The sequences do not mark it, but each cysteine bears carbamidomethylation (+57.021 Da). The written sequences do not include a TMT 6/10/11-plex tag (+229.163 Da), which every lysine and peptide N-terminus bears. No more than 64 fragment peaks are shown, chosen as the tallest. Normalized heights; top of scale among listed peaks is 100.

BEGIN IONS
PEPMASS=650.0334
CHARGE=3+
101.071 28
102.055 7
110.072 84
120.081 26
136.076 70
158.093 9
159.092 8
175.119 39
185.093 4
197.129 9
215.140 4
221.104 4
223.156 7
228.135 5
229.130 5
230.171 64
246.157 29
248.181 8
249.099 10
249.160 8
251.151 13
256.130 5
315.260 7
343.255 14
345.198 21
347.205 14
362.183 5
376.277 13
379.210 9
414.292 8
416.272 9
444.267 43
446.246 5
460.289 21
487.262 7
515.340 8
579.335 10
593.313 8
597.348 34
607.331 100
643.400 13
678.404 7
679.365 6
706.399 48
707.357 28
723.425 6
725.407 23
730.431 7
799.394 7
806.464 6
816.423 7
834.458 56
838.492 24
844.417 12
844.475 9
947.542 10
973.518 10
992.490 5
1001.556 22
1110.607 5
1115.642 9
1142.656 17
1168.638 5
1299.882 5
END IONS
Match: DVYVQLYLQHLTAR
Estimated probability: 0.99
Modified residues: only the fixed ones; Elemental formula: C87[13C]4H143N22[15N]O24; Monoisotopic mass: 1947.0781 Da; Organism: Homo sapiens; Observed mass: 1947.078 Da; Residues whose order the peaks leave open: none
Fragment annotation:
immonium Q: 101.07
immonium H: 110.07
immonium Y: 136.08
y1-NH3: 158.09
y1: 175.12
internal LT-H2O: 197.13
internal LT: 215.14
internal HL-CO: 223.16
internal VQ: 228.14
y2-NH3: 229.13
intact tag: 230.17
y2: 246.16
internal HL: 251.15
b1: 345.20
y3: 347.21
internal LQH: 379.21
a2: 416.27
b2: 444.27
y4: 460.29
a3: 579.34
y5: 597.35
b3: 607.33
a4: 678.40
b4: 706.40
y6: 725.41
a5: 806.46
b5: 834.46
y7: 838.49
b6: 947.54
y8: 1001.56
b7: 1110.61

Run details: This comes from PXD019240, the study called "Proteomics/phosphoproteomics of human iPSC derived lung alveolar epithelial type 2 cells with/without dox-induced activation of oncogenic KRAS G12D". Species of origin: Homo sapiens. Recorded for this sample: strain: iPSC line with NKX2-1 GFP and SFTPC tdTomato reporters; material: iPSC-derived alveolar epithelial type 2 cells; genotype: doxycycline-inducible KRAS G12D in AAVS1; extract: whole proteome; tmt mix: doxycycline vs vehicle. The peptides result from digestion with trypsin. Measured on Q Exactive HF-X. Fragment peaks have been charge-reduced to 1+ wherever their charge could be determined.